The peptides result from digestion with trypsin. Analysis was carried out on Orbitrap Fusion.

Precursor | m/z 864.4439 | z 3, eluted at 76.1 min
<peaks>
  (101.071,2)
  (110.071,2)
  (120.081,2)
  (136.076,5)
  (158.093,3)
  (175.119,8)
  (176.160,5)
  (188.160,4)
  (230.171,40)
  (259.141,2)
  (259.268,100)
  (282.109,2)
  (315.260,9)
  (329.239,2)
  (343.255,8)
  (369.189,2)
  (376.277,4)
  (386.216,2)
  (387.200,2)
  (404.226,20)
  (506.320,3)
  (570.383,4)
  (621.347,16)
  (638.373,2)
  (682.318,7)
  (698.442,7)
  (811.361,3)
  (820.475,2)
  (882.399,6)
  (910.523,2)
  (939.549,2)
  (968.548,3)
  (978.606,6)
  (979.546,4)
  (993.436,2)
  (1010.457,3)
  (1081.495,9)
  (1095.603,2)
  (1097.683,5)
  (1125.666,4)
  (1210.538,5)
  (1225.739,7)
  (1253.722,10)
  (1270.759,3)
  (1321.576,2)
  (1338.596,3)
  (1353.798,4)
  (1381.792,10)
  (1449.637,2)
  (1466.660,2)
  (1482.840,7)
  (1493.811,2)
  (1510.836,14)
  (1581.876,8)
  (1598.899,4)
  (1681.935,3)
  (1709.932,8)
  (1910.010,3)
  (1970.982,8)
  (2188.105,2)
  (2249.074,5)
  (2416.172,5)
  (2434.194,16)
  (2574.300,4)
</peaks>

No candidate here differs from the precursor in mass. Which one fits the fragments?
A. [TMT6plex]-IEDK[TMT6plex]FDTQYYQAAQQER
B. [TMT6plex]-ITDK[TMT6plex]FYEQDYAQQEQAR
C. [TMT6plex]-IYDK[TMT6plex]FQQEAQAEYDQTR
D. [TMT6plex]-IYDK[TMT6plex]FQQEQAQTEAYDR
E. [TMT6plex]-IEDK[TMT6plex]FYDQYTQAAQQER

[TMT6plex]-IYDK[TMT6plex]FQQEAQAEYDQTR, candidate C. Number of matched b and y ions: 3 for A, 3 for B, 24 for C, 17 for D and 3 for E.

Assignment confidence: very high
Peaks accounted for:
ion	m/z
immonium Q	101.071
immonium F	120.081
immonium Y	136.076
y1-NH3	158.093
y1	175.119
whole tag	230.171
y2-NH3	259.141
a1	315.260
b1	343.255
y3-H2O	386.216
y3-NH3	387.200
y3	404.226
b2	506.320
b3	621.347
y5	682.318
y6	811.361
y7	882.399
b4	978.606
y8-NH3	993.436
y8	1010.457
y9	1081.495
a5	1097.683
b5	1125.666
y10	1210.538
a6	1225.739
b6	1253.722
y11-NH3	1321.576
y11	1338.596
a7	1353.798
b7	1381.792
y12-NH3	1449.637
y12	1466.660
a8	1482.840
b8-NH3	1493.811
b8	1510.836
b9	1581.876
a10	1681.935
b10	1709.932
b12	1910.010
y14	1970.982
b14	2188.105
y16	2249.074